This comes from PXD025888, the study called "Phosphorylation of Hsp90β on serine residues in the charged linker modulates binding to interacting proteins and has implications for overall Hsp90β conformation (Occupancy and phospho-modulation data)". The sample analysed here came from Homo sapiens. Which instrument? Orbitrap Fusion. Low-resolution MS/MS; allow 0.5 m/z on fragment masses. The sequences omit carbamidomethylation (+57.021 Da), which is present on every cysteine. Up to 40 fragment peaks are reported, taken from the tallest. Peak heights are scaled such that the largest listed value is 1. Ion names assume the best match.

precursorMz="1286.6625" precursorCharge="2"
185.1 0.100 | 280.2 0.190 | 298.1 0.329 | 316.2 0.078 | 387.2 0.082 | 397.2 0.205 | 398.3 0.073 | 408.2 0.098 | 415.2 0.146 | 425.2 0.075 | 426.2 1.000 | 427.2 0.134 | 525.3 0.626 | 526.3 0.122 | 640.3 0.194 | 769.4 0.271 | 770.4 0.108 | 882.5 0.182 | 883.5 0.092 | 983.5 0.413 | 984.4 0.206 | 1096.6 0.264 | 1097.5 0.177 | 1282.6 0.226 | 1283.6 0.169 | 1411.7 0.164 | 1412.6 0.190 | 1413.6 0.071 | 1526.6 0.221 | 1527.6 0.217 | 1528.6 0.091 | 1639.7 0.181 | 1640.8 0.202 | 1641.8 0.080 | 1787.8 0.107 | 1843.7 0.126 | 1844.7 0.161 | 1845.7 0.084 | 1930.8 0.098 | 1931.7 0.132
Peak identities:
* 185.1 = y1
* 426.2 = y4
* 525.3 = y5
* 640.3 = y6
* 882.5 = y8
* 983.5 = y9
* 1096.6 = y10
* 1282.6 = y11
* 1411.7 = y12
* 1526.6 = y13
* 1639.7 = y14
* 1843.7 = y16
* 1930.8 = y17
* 316.2 = b3
* 415.2 = b4
* 408.2 = y4-H2O
* 298.1 = b3-H2O
* 397.2 = b4-H2O
* 387.2 = a4
* 769.4 = y7 or b8-NH3
* 398.3 = b4-H2O+i
* 427.2 = y4+i
* 526.3 = y5+i
* 883.5 = y8+i
* 984.4 = y9+i
* 1097.5 = y10+i
* 1283.6 = y11+i
* 1527.6 = y13+i
* 1640.8 = y14+i
* 1844.7 = y16+i
* 1931.7 = y17+i
Peptide candidates:
#1 LTTVLNSGFLDEWLTLEDVPSGR[+10.0083] (secure, 99%)
Modifications: a heavy SILAC label on R23 | Molecular formula: C109[13C]6H180N24[15N]4O38 | Monoisotopic mass: 2571.3096 Da | Error: +0.3 ppm | Share of listed intensity explained: 87% | Source protein: Extended synaptotagmin-1 (ESYT1, Q9BSJ8) | Species: Homo sapiens | Observed mass: 2571.310 Da | Order taken from the database: L1-T3, L5-N6, G8-F9, L16-E17, P20-G22